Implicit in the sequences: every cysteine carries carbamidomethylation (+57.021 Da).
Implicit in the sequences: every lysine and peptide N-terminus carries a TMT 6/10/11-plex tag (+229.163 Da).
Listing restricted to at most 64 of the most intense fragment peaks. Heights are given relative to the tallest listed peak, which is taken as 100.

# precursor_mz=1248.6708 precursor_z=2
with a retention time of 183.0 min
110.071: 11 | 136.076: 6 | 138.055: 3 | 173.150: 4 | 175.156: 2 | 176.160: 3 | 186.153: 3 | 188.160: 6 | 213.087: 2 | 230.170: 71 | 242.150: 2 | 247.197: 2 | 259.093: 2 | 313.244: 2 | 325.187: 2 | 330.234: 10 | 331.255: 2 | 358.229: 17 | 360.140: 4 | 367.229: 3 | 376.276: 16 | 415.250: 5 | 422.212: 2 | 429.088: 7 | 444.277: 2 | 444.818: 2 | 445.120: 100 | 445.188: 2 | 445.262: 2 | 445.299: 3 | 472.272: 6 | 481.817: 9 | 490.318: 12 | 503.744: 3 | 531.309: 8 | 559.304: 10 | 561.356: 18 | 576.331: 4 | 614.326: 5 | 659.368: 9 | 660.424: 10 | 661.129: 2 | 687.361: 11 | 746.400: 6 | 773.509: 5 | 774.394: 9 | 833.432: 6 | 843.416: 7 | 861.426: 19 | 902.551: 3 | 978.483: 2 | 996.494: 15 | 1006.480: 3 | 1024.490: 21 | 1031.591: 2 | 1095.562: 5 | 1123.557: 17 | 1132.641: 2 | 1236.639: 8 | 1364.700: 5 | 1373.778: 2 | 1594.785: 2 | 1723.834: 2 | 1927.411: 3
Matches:
- QGGSQSSYVLQTEELVANK, probability 99%
PTMs: only the fixed ones
Formula: C102[13C]8H180N26[15N]2O37
Mass error: -0.1 ppm
Cleavages seen: 18 of 18
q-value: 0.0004
Protein match: Semenogelin-1 (SEMG1, P04279)
Precursor neutral mass: 2495.327 Da
Peak assignments: 136.08: Y immonium, 230.17: tag ion, 242.15: internal LQ, 259.09: internal EE, 330.23: a1, 358.23: b1, 360.14: internal TEE, 376.28: y1, 415.25: b2, 444.28: a3, 472.27: b3, 490.32: y2, 531.31: a4, 559.30: b4, 561.36: y3, 659.37: a5, 660.42: y4, 687.36: b5, 746.40: a6, 773.51: y5, 774.39: b6, 833.43: a7, 843.42: b7-H2O, 861.43: b7, 902.55: y6, 996.49: a8, 1006.48: b8-H2O, 1024.49: b8, 1031.59: y7, 1095.56: a9, 1123.56: b9, 1132.64: y8, 1236.64: b10, 1364.70: b11, 1373.78: y10, 1594.79: b13, 1723.83: b14

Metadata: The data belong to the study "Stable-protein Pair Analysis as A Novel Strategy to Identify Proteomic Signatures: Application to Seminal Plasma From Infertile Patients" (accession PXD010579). The biological material was derived from Homo sapiens. The protease here was trypsin. MS2 spectra: HCD, acquired on LTQ Orbitrap Velos.